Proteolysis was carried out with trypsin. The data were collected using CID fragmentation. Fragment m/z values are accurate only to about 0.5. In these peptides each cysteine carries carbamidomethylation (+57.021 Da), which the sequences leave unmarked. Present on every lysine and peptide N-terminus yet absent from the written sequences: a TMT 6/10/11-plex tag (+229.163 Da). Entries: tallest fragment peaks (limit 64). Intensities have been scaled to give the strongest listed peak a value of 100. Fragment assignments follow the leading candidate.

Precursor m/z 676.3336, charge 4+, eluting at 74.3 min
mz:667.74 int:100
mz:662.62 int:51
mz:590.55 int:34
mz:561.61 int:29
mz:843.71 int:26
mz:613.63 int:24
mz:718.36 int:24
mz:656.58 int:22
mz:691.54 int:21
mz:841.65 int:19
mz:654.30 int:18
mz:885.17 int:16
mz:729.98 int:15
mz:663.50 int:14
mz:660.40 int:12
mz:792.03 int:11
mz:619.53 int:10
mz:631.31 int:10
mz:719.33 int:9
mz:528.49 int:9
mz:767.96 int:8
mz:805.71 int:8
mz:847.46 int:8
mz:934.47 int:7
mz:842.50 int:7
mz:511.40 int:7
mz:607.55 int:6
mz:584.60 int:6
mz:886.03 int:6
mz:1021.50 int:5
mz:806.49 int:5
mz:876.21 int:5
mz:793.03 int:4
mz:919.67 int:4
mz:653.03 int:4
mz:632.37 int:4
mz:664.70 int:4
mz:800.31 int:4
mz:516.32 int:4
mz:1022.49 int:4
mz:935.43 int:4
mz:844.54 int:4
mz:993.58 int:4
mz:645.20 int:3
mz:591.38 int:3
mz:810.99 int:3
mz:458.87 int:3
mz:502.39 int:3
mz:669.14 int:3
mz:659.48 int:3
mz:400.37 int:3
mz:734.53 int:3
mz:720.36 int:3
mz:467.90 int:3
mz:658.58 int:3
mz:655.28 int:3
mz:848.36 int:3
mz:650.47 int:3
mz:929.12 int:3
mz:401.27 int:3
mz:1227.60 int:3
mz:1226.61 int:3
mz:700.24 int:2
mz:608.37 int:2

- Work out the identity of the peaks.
  516.32 y4, 631.31 y5, 718.36 y6, 847.46 y7, 934.47 y8, 734.53 b10(2+), 792.03 b11(2+), 528.49 b11(3+), 841.65 b12(2+), 561.61 b12(3+), 885.17 b13(2+), 590.55 b13(3+), 619.53 b14(3+), 662.62 b15(3+), 691.54 b16(3+), 729.98 b17(3+), 767.96 b18(3+), 843.71 b20(3+), 632.37 y5 isotope, 719.33 y6 isotope, 848.36 y7 isotope, 935.43 y8 isotope

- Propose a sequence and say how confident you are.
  {"TTQWHRPSLMDVSSESDNNIR": "99%"}

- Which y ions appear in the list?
  y4, y5, y6, y7 and y8.

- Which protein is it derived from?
  E3 ubiquitin-protein ligase NEDD4-like (NEDD4L, Q96PU5), residues 218 to 238.

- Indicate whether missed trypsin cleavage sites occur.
  None.